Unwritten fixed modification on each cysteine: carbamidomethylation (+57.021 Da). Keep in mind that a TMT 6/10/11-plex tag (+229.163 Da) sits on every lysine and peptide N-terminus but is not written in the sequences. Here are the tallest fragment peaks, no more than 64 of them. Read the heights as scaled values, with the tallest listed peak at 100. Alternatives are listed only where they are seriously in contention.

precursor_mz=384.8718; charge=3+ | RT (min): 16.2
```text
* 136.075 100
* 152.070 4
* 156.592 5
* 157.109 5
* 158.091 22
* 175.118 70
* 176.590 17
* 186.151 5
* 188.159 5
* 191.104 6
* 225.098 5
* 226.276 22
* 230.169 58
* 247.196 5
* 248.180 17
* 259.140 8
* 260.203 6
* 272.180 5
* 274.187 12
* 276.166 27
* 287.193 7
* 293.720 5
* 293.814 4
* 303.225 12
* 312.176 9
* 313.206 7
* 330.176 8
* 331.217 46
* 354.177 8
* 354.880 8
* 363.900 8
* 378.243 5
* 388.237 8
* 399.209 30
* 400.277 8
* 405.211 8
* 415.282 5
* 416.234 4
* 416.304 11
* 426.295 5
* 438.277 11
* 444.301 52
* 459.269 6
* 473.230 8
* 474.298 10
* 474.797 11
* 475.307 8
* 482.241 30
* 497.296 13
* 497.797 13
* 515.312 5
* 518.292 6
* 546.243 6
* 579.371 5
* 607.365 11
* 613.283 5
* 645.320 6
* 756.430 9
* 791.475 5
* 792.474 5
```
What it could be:
* TLYM(+15.99)SHR, probability 99%
Modifications: oxidation on M4 | Calculated mass: 1151.5960 Da | Mass error: -2.1 ppm | Organism: Homo sapiens | Measured neutral mass: 1151.594 Da | Residues the ladder does not order: none
Peak assignments:
```text
* 136.075 100 imm(Y)
* 152.070 4 unassigned
* 156.592 5 y2++
* 157.109 5 y1-H2O+
* 158.091 22 y1-NH3+
* 175.118 70 y1+
* 176.590 17 unassigned
* 186.151 5 unassigned
* 188.159 5 unassigned
* 191.104 6 y3-H2O++
* 225.098 5 internal-SH
* 226.276 22 unassigned
* 230.169 58 intact tag
* 247.196 5 unassigned
* 248.180 17 unassigned
* 259.140 8 unassigned
* 260.203 6 unassigned
* 272.180 5 unassigned
* 274.187 12 unassigned
* 276.166 27 unassigned
* 287.193 7 unassigned
* 293.720 5 unassigned
* 293.814 4 unassigned
* 303.225 12 a1+
* 312.176 9 y2+
* 313.206 7 unassigned
* 330.176 8 unassigned
* 331.217 46 b1+
* 354.177 8 unassigned
* 354.880 8 unassigned
* 363.900 8 unassigned
* 378.243 5 unassigned
* 388.237 8 unassigned
* 399.209 30 y3+
* 400.277 8 unassigned
* 405.211 8 unassigned
* 415.282 5 unassigned
* 416.234 4 unassigned
* 416.304 11 a2+
* 426.295 5 b2-H2O+
* 438.277 11 unassigned
* 444.301 52 b2+
* 459.269 6 unassigned
* 473.230 8 unassigned
* 474.298 10 unassigned
* 474.797 11 unassigned
* 475.307 8 unassigned
* 482.241 30 unassigned
* 497.296 13 unassigned
* 497.797 13 unassigned
* 515.312 5 unassigned
* 518.292 6 unassigned
* 546.243 6 y4+
* 579.371 5 a3+
* 607.365 11 b3+
* 613.283 5 unassigned
* 645.320 6 unassigned
* 756.430 9 unassigned
* 791.475 5 unassigned
* 792.474 5 unassigned
```

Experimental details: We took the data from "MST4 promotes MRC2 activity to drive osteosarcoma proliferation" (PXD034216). Taxon: Homo sapiens. Sample conditions: strain: SaOS-2; material: osteosarcoma cells; tmt mix: MST4 overexpression and empty vector control, three replicates each. The proteins underwent trypsin digestion. Instrument: Orbitrap Fusion; fragmentation: HCD.